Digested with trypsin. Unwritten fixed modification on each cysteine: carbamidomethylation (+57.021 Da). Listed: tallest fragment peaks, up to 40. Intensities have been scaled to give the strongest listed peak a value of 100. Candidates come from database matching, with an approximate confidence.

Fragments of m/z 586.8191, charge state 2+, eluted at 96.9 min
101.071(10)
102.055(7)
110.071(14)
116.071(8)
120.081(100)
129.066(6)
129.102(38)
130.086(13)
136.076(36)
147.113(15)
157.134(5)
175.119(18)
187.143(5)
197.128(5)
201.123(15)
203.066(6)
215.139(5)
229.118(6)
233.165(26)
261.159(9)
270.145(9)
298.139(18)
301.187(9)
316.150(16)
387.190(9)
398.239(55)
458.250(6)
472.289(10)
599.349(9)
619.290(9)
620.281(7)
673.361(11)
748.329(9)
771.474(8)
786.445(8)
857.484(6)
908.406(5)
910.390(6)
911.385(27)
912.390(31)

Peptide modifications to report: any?
No, none.

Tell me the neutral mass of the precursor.
M = (m/z − 1.00728) × 2 = 1171.624 Da.

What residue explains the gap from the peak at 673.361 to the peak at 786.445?
Delta = 113.084; match: leucine or isoleucine (L/I) (residue mass 113.084).

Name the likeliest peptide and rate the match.
* DSLAIFQPPGK (prob. 99%)

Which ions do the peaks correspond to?
120.08,immonium F
398.24,y4
129.10,y1-H2O
233.17,int IF-CO
298.14,b3-H2O
316.15,b3
147.11,y1
201.12,int SL
130.09,y1-NH3
673.36,y6
101.07,immonium Q
387.19,b4
301.19,y3
261.16,int IF
786.45,y7
857.48,y8
203.07,b2

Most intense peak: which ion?
m/z: 120.081 | Ion: immonium F | Description: the immonium ion of phenylalanine

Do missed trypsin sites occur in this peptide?
No.

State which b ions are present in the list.
b2, b3 and b4.

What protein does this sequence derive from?
Voltage-dependent calcium channel beta subunit-associated regulatory protein (Cbarp, Q66L44), residues 199 to 209.